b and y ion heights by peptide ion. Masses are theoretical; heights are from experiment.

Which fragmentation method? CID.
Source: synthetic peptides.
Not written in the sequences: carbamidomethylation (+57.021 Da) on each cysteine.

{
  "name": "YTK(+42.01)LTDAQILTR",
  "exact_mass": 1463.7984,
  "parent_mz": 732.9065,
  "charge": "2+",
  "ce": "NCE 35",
  "masses": [917.51, 1030.59, 600.85, 816.46, 435.22, 548.31, 389.25, 701.43, 630.39, 502.33, 1076.56, 1189.65, 276.17, 1200.69, 764.38, 963.48, 649.36, 651.37, 835.42, 1290.69, 418.21, 265.12],
  "heights": [100, 56, 44, 34, 26, 24, 22, 21, 18, 17, 15, 12, 11, 9, 8, 8, 7, 7, 5, 5, 2, 1],
  "label": ["y8", "y9", "y10++", "y7", "b3", "b4", "y3", "y6", "y5", "y4", "b9", "b10", "y2", "y10", "b6", "b8", "b5", "y11++", "b7", "b11", "b7++", "b2"]
}

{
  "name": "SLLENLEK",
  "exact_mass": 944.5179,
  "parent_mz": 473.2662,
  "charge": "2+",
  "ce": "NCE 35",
  "masses": [745.41, 201.12, 632.33, 373.21, 314.21, 503.28, 429.75, 443.25, 799.42, 276.16, 670.38, 389.24],
  "heights": [100, 30, 28, 15, 7, 7, 3, 3, 3, 2, 2, 1],
  "label": ["y6", "b2", "y5", "y6++", "b3", "y4", "y7++", "b4", "b7", "y2", "b6", "y3"]
}

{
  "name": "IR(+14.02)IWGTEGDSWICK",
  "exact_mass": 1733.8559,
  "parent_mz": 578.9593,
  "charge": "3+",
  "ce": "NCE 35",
  "masses": [794.88, 521.77, 865.39, 435.75, 658.33, 420.23, 714.87, 565.29, 693.34, 497.72, 548.24, 307.14, 606.31, 741.44, 433.20, 464.26, 808.37, 371.22, 870.48, 640.39, 347.17, 994.43, 397.29, 669.79, 284.21, 303.66, 583.37, 726.33, 1042.53, 927.50, 404.69, 320.70, 811.39, 1129.56, 199.15, 292.19, 1315.64],
  "heights": [100, 79, 78, 77, 59, 55, 55, 54, 49, 41, 41, 40, 37, 37, 31, 31, 27, 23, 23, 21, 15, 11, 9, 8, 7, 7, 7, 6, 6, 5, 4, 2, 2, 2, 1, 1, 1],
  "label": ["b13++", "b9++", "y7", "b7++", "b11++", "y3", "b12++", "b10++", "y5", "y8++", "y9++", "y2", "y4", "b6", "y7++", "b8++", "y6", "b6++", "b7", "b5", "y5++", "y8", "b3", "y11++", "b2", "y4++", "b4", "y12++", "b9", "b8", "y6++", "b5++", "y13++", "b10", "b3++", "b4++", "b11"]
}

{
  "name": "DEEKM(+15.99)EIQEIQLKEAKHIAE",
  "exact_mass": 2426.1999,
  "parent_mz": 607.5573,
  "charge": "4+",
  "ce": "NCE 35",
  "masses": [768.92, 704.89, 760.72, 778.29, 728.38, 685.37, 446.19, 695.31, 550.65, 574.74, 640.37, 245.08, 512.95, 389.65, 583.83, 891.38, 587.29, 797.42, 825.46, 593.66, 751.86, 510.22, 597.34, 631.28, 737.04, 771.40, 469.24, 502.21, 519.80, 649.25, 699.35, 880.42, 889.99, 334.69, 374.12, 427.25, 463.26, 470.26, 544.27, 642.67, 668.37, 399.21, 963.50],
  "heights": [100, 78, 45, 42, 33, 32, 15, 15, 14, 14, 14, 11, 11, 10, 10, 10, 8, 8, 8, 7, 7, 5, 5, 5, 5, 5, 4, 4, 4, 4, 4, 4, 4, 3, 3, 3, 3, 3, 3, 3, 3, 1, 1],
  "label": ["y13++", "y12++", "b19+++", "b6", "y18+++", "y17+++", "b7++", "b11++", "y14+++", "b9++", "y11++", "b2", "y13+++", "b6++", "y10++", "b7", "b14+++", "y7", "y14++", "y15+++", "b12++", "b8++", "y5", "b10++", "b18+++", "y19+++", "y4", "b4", "y9++", "b5", "b17+++", "b14++", "y15++", "y6++", "b3", "y11+++", "y8++", "y12+++", "b13+++", "y16+++", "y6", "y7++", "y16++"]
}

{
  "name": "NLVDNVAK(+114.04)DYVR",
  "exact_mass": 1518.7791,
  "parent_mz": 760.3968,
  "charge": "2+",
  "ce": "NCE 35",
  "masses": [865.45, 646.83, 1193.59, 552.28, 703.38, 794.42, 655.34, 1078.56, 437.25, 327.20, 1292.66, 964.52, 968.52, 1345.67, 1083.54, 539.79, 597.30, 726.38, 442.23, 228.13, 556.27, 274.19, 1246.61, 623.81, 673.34],
  "heights": [100, 63, 63, 50, 45, 37, 29, 25, 22, 21, 19, 18, 18, 12, 10, 9, 8, 8, 7, 6, 6, 5, 4, 1, 1],
  "label": ["y6", "y10++", "y9", "y4", "y11++", "y5", "b6", "y8", "y3", "b3", "y10", "y7", "b8", "b11", "b9", "y8++", "y9++", "b7", "b4", "b2", "b5", "y2", "b10", "b10++", "b11++"]
}

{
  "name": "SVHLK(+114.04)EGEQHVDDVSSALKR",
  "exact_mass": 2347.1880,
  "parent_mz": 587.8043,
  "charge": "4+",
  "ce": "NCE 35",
  "masses": [675.68, 721.37, 637.99, 794.87, 514.26, 545.30, 574.37, 530.25, 661.40, 844.41, 487.34, 495.76, 380.74, 613.83, 409.55, 416.30, 808.43, 557.28, 324.17, 679.39, 287.69, 331.20, 437.25, 679.84, 835.41, 630.31, 677.86, 887.92, 438.25, 561.78, 303.21, 452.24, 563.27, 742.38, 760.47, 994.50, 491.91, 332.17, 737.36, 244.17, 497.75, 644.97, 754.39, 931.44, 990.52, 374.86, 404.72, 621.29, 682.67, 770.89, 175.12, 187.11, 340.20, 725.37, 875.49, 966.96, 208.65, 254.16, 289.16, 420.54, 433.23, 956.48, 219.13, 227.13, 270.15, 292.50, 363.87, 453.57, 592.28, 865.45, 1023.50, 1089.59, 1122.55, 221.14, 1087.55],
  "heights": [100, 96, 67, 66, 51, 47, 47, 43, 40, 34, 29, 29, 28, 28, 23, 22, 21, 20, 19, 18, 17, 17, 16, 16, 16, 15, 15, 15, 14, 13, 11, 10, 9, 9, 9, 9, 8, 7, 7, 6, 6, 6, 6, 6, 6, 5, 5, 5, 5, 5, 4, 4, 4, 4, 4, 4, 3, 3, 3, 3, 3, 3, 2, 2, 2, 2, 2, 2, 2, 2, 2, 2, 2, 1, 1],
  "label": ["y17+++", "y18+++", "y16+++", "b13++", "y14+++", "y10++", "y5", "b13+++", "y6", "b14++", "y4", "y9++", "y7++", "y11++", "y11+++", "y3", "b6", "y15+++", "b3", "b5", "y5++", "y6++", "b4", "b11++", "y15++", "b10++", "y12++", "b15++", "y8++", "b9++", "y2", "y12+++", "b14+++", "y13++", "y7", "b8", "b12+++", "b8+++", "b12++", "y4++", "b8++", "b17+++", "y19+++", "b16++", "y9", "b9+++", "b6++", "b16+++", "b18+++", "y14++", "y1", "b2", "b5++", "b19+++", "y8", "b17++", "y3++", "y7+++", "b7+++", "b10+++", "b7++", "y16++", "b4++", "b5+++", "b6+++", "y8+++", "y10+++", "b11+++", "b15+++", "b7", "b18++", "y10", "b9", "y6+++", "b19++"]
}

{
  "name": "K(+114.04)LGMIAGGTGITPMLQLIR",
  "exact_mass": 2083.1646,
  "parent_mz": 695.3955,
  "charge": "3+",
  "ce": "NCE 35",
  "masses": [870.52, 607.83, 486.29, 971.57, 435.77, 557.31, 542.83, 544.29, 657.38, 898.99, 529.35, 642.43, 842.46, 1000.52, 1113.61, 943.50, 955.53, 1214.66, 678.89, 401.29, 571.34, 728.41, 288.20, 770.95, 773.47, 472.26, 500.77, 621.87, 1084.65, 356.23, 650.38, 656.36, 778.42, 785.43, 714.41, 721.88, 836.47, 864.98, 921.52, 1141.68, 387.24, 413.25, 329.19, 421.73],
  "heights": [100, 58, 48, 48, 39, 20, 16, 14, 13, 13, 11, 11, 11, 11, 11, 10, 10, 9, 8, 7, 7, 7, 6, 6, 6, 5, 5, 5, 5, 4, 4, 4, 4, 4, 3, 3, 3, 3, 3, 3, 2, 2, 1, 1],
  "label": ["y7", "b12++", "y8++", "y8", "y7++", "b11++", "y9++", "b4", "b5", "b17++", "y4", "y5", "b8", "b10", "b11", "b9", "b18++", "b12", "y13++", "y3", "y10++", "b6", "y2", "y15++", "y6", "b9++", "b10++", "y11++", "y9", "b2", "y12++", "b13++", "b15++", "b7", "y14++", "b14++", "y16++", "y17++", "y18++", "y10", "y6++", "b3", "b5++", "b8++"]
}

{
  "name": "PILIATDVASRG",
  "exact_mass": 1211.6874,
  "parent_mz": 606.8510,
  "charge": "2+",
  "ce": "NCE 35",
  "masses": [776.39, 569.33, 1002.56, 705.35, 889.47, 324.23, 508.35, 437.31, 211.14, 489.28, 390.21, 319.17, 724.42, 823.49, 894.53, 501.78, 558.32, 981.56, 232.14, 302.66, 1115.64],
  "heights": [100, 98, 68, 63, 56, 45, 27, 26, 23, 23, 15, 11, 11, 8, 8, 4, 3, 3, 2, 2, 2],
  "label": ["y8", "b11++", "y10", "y7", "y9", "b3", "b5", "b4", "b2", "y5", "y4", "y3", "b7", "b8", "b9", "y10++", "y11++", "b10", "y2", "y6++", "y11"]
}

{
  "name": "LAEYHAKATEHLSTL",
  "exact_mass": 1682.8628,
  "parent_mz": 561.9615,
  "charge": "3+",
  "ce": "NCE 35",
  "masses": [750.38, 785.90, 776.89, 726.37, 685.86, 682.85, 604.33, 626.31, 685.33, 185.13, 500.28, 535.80, 233.15, 871.45, 314.17, 407.22, 614.29, 699.37, 800.41, 320.18, 442.73, 477.23, 570.32, 813.43],
  "heights": [100, 56, 35, 26, 18, 12, 6, 6, 6, 5, 5, 5, 4, 3, 2, 2, 2, 2, 2, 1, 1, 1, 1, 1],
  "label": ["y13++", "y14++", "b14++", "b13++", "y12++", "b12++", "y11++", "b11++", "b6", "b2", "y9++", "y10++", "y2", "y8", "b3", "b7++", "b5", "y6", "y7", "y3", "b8++", "b4", "y5", "b7"]
}

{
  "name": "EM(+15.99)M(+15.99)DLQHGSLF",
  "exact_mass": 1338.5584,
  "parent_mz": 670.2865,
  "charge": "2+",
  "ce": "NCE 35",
  "masses": [652.23, 587.75, 560.28, 605.77, 279.17, 531.20, 916.45, 277.09, 424.12, 1061.40, 688.34, 801.43, 917.35, 1063.49, 532.25, 487.69, 423.22, 539.15, 780.29, 459.18, 1174.49, 974.37, 366.20],
  "heights": [100, 77, 26, 25, 24, 14, 13, 12, 12, 12, 11, 11, 11, 11, 9, 8, 5, 5, 5, 3, 3, 2, 1],
  "label": ["b5", "b10++", "y5", "y10++", "y2", "b9++", "y8", "b2", "b3", "b9", "y6", "y7", "b7", "y9", "y9++", "b8++", "y4", "b4", "b6", "b7++", "b10", "b8", "y3"]
}

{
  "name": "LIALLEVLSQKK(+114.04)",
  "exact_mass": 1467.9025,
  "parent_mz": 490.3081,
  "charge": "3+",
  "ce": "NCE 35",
  "masses": [621.87, 473.27, 604.34, 227.18, 678.42, 302.67, 586.36, 604.88, 359.22, 408.75, 752.49, 261.16, 517.31, 524.38, 653.42, 717.43, 298.21, 389.25, 529.81, 865.58, 195.13, 411.30],
  "heights": [100, 18, 13, 12, 9, 7, 7, 7, 6, 5, 5, 4, 3, 3, 3, 3, 2, 2, 2, 2, 1, 1],
  "label": ["y10++", "y7++", "y4", "b2", "y11++", "y4++", "y9++", "b11++", "y5++", "y6++", "b7", "y1", "y3", "b5", "b6", "y5", "b3", "y2", "y8++", "b8", "y2++", "b4"]
}